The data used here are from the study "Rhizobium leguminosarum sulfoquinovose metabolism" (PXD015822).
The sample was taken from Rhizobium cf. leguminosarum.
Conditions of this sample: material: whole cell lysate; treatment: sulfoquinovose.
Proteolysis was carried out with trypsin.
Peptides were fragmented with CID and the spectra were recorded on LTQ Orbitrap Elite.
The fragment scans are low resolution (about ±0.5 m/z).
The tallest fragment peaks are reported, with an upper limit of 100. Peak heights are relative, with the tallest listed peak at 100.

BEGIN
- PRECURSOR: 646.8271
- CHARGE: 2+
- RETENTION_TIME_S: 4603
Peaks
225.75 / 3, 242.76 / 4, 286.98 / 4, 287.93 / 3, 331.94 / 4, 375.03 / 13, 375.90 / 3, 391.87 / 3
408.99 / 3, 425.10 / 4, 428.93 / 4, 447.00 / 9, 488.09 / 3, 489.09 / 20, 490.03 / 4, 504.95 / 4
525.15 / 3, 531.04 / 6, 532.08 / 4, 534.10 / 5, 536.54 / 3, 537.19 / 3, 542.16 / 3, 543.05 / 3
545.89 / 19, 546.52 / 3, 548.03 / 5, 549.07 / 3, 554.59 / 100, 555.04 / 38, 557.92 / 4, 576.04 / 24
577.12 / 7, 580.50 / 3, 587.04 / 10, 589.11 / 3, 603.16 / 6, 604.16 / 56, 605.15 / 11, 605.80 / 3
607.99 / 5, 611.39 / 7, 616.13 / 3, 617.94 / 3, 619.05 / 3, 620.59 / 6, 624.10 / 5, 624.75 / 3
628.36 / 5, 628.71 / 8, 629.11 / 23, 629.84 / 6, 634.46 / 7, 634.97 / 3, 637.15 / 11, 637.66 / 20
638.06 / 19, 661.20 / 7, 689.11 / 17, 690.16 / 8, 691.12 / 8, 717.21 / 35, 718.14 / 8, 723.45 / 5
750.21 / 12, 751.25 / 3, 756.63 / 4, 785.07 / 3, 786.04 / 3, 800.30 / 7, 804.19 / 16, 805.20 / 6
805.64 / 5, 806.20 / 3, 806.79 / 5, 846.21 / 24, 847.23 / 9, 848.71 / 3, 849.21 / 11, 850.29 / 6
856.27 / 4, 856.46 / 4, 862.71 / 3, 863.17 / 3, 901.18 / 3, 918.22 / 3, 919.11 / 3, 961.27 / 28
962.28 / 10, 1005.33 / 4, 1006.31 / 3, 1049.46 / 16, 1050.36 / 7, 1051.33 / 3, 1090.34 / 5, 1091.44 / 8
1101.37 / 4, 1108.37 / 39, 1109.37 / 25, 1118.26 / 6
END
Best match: AIFDEIDNSLR
Conf.: secure, 99%
Modified residues: none; Chemical formula: C56H89N15O20; Backbone bonds with an ion: 8 of 10; Precursor neutral mass: 1291.640 Da; Residues the ladder does not order: A1-I2, L10-R11
Ion assignments: y3 375.03 | y4 489.09 | y5 604.16 | y6 717.21 | y7 846.21 | y8 961.27 | y9 1108.37 | y9++ 554.59 | b3 331.94 | b4 447.00 | b5 576.04 | b6 689.11 | b7 804.19 | b8 918.22 | b9 1005.33 | y5-NH3 587.04 | b8-NH3 901.18 | b10-NH3 1101.37 | a6 661.20 | precursor-H2O++ 637.66 | y3 isotope 375.90 | y4 isotope 490.03 | b5 isotope 577.12 | y5 isotope 605.15 | b6 isotope 690.16 | y6 isotope 718.14 | b7 isotope 805.20 | y7 isotope 847.23 | y8 isotope 962.28 | b9 isotope 1006.31 | y9 isotope 1109.37